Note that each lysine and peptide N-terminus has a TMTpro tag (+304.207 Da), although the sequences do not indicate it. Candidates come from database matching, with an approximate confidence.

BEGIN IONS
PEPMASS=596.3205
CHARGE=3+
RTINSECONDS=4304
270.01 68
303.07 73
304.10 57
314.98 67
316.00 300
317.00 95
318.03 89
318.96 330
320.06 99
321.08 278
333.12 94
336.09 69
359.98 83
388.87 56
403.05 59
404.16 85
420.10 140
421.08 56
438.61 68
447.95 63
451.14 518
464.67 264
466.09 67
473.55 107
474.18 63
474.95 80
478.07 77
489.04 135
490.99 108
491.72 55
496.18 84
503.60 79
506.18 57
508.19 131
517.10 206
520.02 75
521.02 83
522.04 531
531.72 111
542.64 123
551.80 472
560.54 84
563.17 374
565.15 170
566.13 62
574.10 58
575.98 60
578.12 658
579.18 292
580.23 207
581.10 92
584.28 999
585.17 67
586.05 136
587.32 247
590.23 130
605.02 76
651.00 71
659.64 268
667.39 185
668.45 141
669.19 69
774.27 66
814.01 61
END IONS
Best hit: DAPWTASSSEK, probability 90%
Modifications: only the fixed ones | Theoretical neutral mass: 1785.9394 Da | Intensity explained: 23% | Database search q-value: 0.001 | Protein: Vigilin (HDLBP, Q00341) | Protein positions: 1230-1240 | Order not shown by the fragments: P3-W4, T5-A6, S9-E10
Ion assignments:
| m/z | ion |
|---|---|
| 420.10 | b1+ |
| 451.14 | y1+ |
| 464.67 | b6-H2O++ |
| 473.55 | b6++ |
| 490.99 | b2+ |
| 508.19 | b7-H2O++ |
| 517.10 | b7++ |
| 551.80 | b8-H2O++ |
| 590.23 | p-H2O+++ |
| 667.39 | y3+ |
| 774.27 | b4+ |

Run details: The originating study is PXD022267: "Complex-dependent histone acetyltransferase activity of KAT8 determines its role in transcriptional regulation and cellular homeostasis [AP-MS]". The sample was obtained from Homo sapiens. Conditions of this sample: strain: THP-1; material: cells, anti-FLAG immunoprecipitate; treatment: anti-FLAG pull-down; mixed bait: parental, FLAG-KANSL2, FLAG-KANSL3, FLAG-KAT8. Cleavage enzyme: trypsin. Acquisition: CID on Orbitrap Fusion Lumos. The fragment scans are low resolution (about ±0.5 m/z).